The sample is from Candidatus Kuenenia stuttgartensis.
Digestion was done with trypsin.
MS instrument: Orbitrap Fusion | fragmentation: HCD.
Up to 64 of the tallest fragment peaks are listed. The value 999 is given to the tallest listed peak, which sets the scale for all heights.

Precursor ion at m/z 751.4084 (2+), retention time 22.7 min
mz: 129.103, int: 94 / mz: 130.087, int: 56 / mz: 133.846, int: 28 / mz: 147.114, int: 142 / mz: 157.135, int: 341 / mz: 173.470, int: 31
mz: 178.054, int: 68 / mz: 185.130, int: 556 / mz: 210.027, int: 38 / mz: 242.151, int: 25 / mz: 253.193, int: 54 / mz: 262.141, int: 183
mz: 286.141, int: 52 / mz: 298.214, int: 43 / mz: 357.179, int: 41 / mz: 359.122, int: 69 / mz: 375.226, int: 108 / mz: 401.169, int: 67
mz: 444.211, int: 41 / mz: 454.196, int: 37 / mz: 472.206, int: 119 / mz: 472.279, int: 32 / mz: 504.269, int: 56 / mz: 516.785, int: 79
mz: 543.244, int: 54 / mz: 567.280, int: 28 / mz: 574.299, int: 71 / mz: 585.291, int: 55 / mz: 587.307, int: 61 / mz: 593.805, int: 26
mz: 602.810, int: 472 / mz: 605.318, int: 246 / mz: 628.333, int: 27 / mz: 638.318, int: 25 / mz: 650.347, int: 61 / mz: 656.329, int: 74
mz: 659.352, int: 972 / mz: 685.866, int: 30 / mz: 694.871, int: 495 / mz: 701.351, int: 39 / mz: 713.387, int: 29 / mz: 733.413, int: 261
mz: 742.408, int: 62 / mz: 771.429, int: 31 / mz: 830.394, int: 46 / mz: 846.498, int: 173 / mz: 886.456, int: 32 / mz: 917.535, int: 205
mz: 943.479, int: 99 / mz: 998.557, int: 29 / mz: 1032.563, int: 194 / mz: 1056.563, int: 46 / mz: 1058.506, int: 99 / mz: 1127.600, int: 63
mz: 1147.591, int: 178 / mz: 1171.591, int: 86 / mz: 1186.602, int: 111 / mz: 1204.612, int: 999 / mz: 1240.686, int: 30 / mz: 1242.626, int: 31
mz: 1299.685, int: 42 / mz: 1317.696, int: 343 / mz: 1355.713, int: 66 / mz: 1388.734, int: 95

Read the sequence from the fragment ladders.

The precursor at m/z 751.4084, charge 2+, has a neutral mass of 1500.802 Da.

y ladder from the C-terminus, baseline water + proton = 19.018:
y1 147.114: +128.096 = K
y2 262.141: +115.027 = D
y3 375.226: +113.085 = L/I
y4 504.269: +129.043 = E
y5 605.318: +101.049 = T
y6 733.413: +128.095 = K
y7 846.498: +113.085 = L/I
y8 917.535: +71.037 = A
y9 1032.563: +115.028 = D
y10 1147.591: +115.028 = D
y11 1204.612: +57.021 = G
y12 1317.696: +113.084 = L/I
y13 1388.734: +71.038 = A
Spacing between the final y ion and MH+: 113.08 = L/I

b ions in order from the N-terminus, measured from a proton (1.007):
b2 185.130: +184.123 = possibly A + L/I (order not shown)
b3 298.214: +113.084 = L/I
b ion 585.291: +287.077 = a stretch of undetermined residues
b ion 656.329: +71.038 = A
b ion 998.557: +342.228 = a stretch of undetermined residues
b ion 1127.600: +129.043 = E
b ion 1240.686: +113.086 = L/I
b ion 1355.713: +115.027 = D
Interval from the last b ion to the full peptide (MH+ less H2O): 128.09 = K

Answer: the peptide is IAIGDDALKTELDK, with calculated mass 1500.804 Da. The masses do not tell L from I, so that choice is not read from the ladders.

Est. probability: 99%
Identified fragments:
y1	147.11
y2	262.14
y3	375.23
y4	504.27
y5	605.32
y6	733.41
y7	846.50
y8	917.54
y9	1032.56
y9 2+	516.79
y10	1147.59
y10 2+	574.30
y11	1204.61
y11 2+	602.81
y12	1317.70
y12 2+	659.35
y13	1388.73
y13 2+	694.87
b2	185.13
b3	298.21
b6	585.29
b7	656.33
b10	998.56
b11	1127.60
b12	1240.69
b13	1355.71
y1-H2O	129.10
y1-NH3	130.09
y5-H2O	587.31
y11-H2O	1186.60
y11-H2O 2+	593.81
y12-H2O	1299.69
y12-H2O 2+	650.35
y13-H2O 2+	685.87
b6-H2O	567.28
b7-H2O	638.32
a2	157.14
a7	628.33
precursor-H2O 2+	742.41
internal AIG	242.15
internal IGD	286.14
internal AIGD	357.18
internal GDDA	359.12
internal IGDD	401.17
internal LKTE	472.28